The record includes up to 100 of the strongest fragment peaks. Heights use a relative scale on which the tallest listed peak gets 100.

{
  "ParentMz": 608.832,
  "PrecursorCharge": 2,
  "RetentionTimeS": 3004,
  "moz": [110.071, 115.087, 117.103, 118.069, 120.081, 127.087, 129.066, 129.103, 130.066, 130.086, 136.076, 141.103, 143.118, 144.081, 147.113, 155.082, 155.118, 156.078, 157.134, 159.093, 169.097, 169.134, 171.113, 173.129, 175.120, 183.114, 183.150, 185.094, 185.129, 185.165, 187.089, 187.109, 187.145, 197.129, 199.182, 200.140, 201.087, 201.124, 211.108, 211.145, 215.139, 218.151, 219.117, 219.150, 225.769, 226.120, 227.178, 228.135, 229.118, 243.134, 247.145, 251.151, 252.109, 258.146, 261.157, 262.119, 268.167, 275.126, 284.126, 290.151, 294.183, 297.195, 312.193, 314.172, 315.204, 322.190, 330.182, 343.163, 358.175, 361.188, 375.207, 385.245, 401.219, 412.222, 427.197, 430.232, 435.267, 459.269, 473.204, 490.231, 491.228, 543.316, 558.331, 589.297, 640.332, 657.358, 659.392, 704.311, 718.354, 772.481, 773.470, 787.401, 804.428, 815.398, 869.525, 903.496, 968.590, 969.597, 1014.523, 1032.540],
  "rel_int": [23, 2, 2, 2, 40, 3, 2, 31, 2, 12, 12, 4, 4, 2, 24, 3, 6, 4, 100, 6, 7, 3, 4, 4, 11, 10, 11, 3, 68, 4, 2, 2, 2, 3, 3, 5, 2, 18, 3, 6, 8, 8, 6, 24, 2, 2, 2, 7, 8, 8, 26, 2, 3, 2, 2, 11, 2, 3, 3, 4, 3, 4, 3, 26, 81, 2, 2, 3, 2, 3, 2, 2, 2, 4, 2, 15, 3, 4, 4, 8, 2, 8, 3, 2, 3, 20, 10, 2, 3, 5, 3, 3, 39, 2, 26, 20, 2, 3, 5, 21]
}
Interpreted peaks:
- 147.113: y1 +K
- 218.151: y2 +A
- 315.204: y3 +P
- 430.232: y4 +D
- 543.316: y5 +L
- 657.358: y6 +N
- 804.428: y7 +F
- 903.496: y8 +V
- 1032.540: y9 +E
- 185.129: b2 +AL
- 314.172: b3 +E
- 129.103: y1-H2O
- 130.086: y1-NH3
- 200.140: y2-H2O
- 201.124: y2-NH3
- 297.195: y3-H2O
- 412.222: y4-H2O
- 640.332: y6-NH3
- 787.401: y7-NH3
- 1014.523: y9-H2O
- 157.134: a2
- 141.103: int PA-CO
- 169.097: int PA
- 211.108: int EV-H2O
- 215.139: int LE-CO
- 219.150: int VF-CO
- 228.135: int NL
- 229.118: int EV
- 243.134: int LE
- 247.145: int VF
- 262.119: int FN
- 284.126: int DPA
- 343.163: int NLD
- 361.188: int VFN
- 375.207: int FNL
- 490.231: int EVFN
- 120.081: Imm-F
Best hit: ALEVFNLDPAK (0.99)
Modifications: none | Elemental formula: C56H89N13O17 | Explained intensity: 72% | Order not fixed by the main ion series: A1-L2

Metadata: Protein cleavage by trypsin. Fragmentation mode: HCD.